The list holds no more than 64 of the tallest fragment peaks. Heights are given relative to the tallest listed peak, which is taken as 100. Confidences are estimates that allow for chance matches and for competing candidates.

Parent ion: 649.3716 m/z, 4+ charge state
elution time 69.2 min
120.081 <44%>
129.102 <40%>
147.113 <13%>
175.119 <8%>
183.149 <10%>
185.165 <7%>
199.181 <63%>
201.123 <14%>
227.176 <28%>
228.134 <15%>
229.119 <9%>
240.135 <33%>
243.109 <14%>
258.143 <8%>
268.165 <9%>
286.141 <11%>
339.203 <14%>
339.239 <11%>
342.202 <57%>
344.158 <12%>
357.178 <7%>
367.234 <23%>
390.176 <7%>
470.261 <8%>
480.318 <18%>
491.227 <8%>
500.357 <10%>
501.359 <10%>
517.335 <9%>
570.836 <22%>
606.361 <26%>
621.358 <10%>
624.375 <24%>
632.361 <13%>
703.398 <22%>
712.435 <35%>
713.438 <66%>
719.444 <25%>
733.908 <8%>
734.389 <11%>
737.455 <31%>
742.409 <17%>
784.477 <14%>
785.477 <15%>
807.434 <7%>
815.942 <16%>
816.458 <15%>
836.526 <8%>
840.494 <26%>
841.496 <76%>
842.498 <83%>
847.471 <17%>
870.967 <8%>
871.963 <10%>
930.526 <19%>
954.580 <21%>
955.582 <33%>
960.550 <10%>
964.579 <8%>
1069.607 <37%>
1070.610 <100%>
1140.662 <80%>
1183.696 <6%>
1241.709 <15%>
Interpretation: EKPLGVIVQFGGQTPLNIADELKK
Probability: 99%
Monoisotopic mass: 2593.4479 Da
Precursor error: +3.6 ppm
Bond coverage: 13 of 23
Neutral mass: 2593.457 Da
Fragment matches:
y1 147.113
y4 517.335
y5 632.361
y6 703.398
y8 930.526
y10 1140.662
y10²⁺ 570.836
y11 1241.709
y11²⁺ 621.358
y14²⁺ 742.409
y15²⁺ 815.942
b2 258.143
b6 624.375
b7 737.455
b8 836.526
b9 964.579
y1-H2O 129.102
y15-NH3²⁺ 807.434
y16-H2O²⁺ 870.967
b2-H2O 240.135
b6-H2O 606.361
b7-H2O 719.444
GGQ internal 243.109
PLG internal 268.165
KPL internal 339.239
GGQT internal 344.158
PLGV internal 367.234
QFGG internal 390.176
PLGVI internal 480.318
immonium F 120.081
Looks chimeric with: LLDLGAPDIIVR, charge 2, m/z 647.89; its peaks: y1 175.119, b2 227.176, b3 342.202, y4 500.357, y6 712.435, y8 840.494

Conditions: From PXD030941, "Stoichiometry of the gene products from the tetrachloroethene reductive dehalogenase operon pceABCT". Sample origin: Dehalobacter restrictus. Peptides were generated by digestion with trypsin. How were the spectra acquired? On Orbitrap Exploris 480, using HCD.